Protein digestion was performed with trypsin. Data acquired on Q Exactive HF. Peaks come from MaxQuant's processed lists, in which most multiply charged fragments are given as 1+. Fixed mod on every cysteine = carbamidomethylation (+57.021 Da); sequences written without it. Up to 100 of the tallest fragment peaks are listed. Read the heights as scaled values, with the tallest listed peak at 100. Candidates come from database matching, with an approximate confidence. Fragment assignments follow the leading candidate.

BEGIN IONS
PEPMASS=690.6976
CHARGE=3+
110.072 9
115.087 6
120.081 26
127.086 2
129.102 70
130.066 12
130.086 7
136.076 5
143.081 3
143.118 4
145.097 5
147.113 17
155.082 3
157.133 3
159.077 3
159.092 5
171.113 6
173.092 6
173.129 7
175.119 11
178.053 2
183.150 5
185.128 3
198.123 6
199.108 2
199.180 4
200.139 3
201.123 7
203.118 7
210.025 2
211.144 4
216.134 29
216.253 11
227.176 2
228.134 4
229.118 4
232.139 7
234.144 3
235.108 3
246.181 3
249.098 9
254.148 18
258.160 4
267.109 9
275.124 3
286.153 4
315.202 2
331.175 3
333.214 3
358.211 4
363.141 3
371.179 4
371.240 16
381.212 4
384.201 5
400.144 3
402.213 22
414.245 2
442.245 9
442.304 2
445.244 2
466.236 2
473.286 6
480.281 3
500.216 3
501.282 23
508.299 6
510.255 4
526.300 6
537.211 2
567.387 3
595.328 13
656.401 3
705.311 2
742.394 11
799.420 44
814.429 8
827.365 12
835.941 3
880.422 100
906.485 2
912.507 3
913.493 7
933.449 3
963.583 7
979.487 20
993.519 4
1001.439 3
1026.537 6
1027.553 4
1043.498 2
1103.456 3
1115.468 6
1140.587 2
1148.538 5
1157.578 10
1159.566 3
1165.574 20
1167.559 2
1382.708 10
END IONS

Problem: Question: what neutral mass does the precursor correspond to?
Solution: (m/z − 1.00728) × 3 = 2069.071 Da.

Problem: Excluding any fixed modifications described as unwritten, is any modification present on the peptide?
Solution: No, there is none to report.

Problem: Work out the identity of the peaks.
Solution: 175.119 -> y1 +R, 371.240 -> y3 +PV, 508.299 -> y4 +H, 595.328 -> y5 +S, 742.394 -> y6 +F, 799.420 -> y7 +G, 912.507 -> y8 +L, 1026.537 -> y9 +N, 1157.578 -> y10 +M, 173.092 -> b2 +AT, 814.429 -> b8, 913.493 -> b9 +V, 155.082 -> b2-H2O, 254.148 -> b3-H2O, 1140.587 -> b11-H2O, 145.097 -> a2, 110.072 -> Imm-H, 120.081 -> Imm-F

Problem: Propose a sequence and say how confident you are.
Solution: {"ATVEGKDLVMNLGFSHPVR": "very strong, 99%"}

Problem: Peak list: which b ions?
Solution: b2, b8 and b9.

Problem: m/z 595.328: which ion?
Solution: The peak at m/z 595.328 comes from y5, that is, the last 5 residues (SHPVR), charge 1+.

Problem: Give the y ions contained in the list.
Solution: y1, y3, y4, y5, y6, y7, y8, y9 and y10.

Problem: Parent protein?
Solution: Large ribosomal subunit protein uL6c (LOC100831674, I1H5D5), residues 142 to 160.